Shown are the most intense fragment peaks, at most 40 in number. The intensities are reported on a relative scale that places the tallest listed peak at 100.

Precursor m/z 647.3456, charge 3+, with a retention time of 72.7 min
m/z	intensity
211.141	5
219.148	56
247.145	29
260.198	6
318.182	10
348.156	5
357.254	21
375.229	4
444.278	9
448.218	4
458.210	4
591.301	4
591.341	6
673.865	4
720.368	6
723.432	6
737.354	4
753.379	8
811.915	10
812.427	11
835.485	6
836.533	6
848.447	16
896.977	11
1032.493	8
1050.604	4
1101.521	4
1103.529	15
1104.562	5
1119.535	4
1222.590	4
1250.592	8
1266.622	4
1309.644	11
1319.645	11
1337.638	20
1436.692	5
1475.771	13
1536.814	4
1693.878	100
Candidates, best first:
1. FVAFEVLREEEFSPLK: secure, 99%
Mods: none
Molecular formula: C92H138N20O26
Explained intensity: 59%
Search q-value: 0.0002
Precursor neutral mass: 1939.015 Da
Residues the ladder does not order: V6-E11, L15-K16
Annotated peaks: y14 at 1693.878, a2 at 219.148, b2 at 247.145, y3 at 357.254, y12 at 1475.771, y15^2 at 896.977, b3 at 318.182, y13^2 at 811.915, y4 at 444.278, y5 at 591.341, y2 at 260.198, internal AFE at 348.156, y11^2 at 673.865

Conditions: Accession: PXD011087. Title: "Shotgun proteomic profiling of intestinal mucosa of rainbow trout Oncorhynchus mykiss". Species sampled: Oncorhynchus mykiss. Posterior intestinal mucosa scraped, pooled from 3 fish, lysed in urea/thiourea/CHAPS buffer, FASP digestion with trypsin/Lys-C, iRT peptides spiked; microflow C18 LC on TripleTOF 5600+, information-dependent acquisition (Top-40) for library, SWATH for quantification. For digestion, trypsin was used. Acquisition was done on TripleTOF 5600.